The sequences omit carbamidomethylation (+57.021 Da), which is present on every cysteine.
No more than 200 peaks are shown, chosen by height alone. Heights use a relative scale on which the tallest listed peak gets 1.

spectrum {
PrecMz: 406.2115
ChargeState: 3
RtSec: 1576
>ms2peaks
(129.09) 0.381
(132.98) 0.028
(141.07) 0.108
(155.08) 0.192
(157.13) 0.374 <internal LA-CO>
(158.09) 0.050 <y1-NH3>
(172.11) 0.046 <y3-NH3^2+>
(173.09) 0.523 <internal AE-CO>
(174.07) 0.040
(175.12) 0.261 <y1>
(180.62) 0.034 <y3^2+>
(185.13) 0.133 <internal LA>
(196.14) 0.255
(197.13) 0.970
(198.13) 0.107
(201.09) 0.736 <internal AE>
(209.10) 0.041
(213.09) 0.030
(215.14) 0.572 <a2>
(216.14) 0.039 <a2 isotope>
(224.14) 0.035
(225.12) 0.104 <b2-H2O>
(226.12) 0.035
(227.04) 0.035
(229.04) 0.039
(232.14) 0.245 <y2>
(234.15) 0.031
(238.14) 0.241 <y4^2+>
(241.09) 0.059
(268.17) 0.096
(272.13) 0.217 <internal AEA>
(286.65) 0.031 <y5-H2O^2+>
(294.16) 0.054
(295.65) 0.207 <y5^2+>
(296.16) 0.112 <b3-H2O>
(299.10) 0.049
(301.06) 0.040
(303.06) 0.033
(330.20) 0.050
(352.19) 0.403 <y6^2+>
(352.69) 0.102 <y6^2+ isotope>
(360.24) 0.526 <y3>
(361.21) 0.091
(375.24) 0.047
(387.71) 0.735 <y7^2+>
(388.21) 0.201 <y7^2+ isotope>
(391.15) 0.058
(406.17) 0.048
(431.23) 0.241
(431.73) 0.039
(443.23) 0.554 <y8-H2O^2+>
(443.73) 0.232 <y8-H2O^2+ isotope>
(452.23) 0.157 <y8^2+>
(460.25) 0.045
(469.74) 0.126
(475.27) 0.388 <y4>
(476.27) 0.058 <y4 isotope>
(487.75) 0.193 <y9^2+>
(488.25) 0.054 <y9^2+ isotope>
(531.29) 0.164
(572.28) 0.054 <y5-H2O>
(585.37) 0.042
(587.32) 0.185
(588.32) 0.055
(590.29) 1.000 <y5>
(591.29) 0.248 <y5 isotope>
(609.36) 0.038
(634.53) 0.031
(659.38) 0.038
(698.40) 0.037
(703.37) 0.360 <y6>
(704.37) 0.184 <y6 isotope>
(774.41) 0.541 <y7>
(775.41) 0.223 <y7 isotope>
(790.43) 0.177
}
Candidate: ELAEALDDKGR
How sure: 0.99
Modifications: none
Calculated mass: 1215.6095 Da
Error: +2.6 ppm
Intensity explained: 71%
Source protein: Glutamate--tRNA ligase 2 (gltX2, Q57CZ2)
Residues: 338-348
Neutral mass: 1215.613 Da
Order not shown by the fragments: E1-L2

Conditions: The biological material was derived from Brucella abortus. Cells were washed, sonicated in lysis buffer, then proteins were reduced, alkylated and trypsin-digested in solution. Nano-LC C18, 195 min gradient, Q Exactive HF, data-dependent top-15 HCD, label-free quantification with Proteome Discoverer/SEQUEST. Sample details: strain: 104-M; material: cells. Digest: trypsin.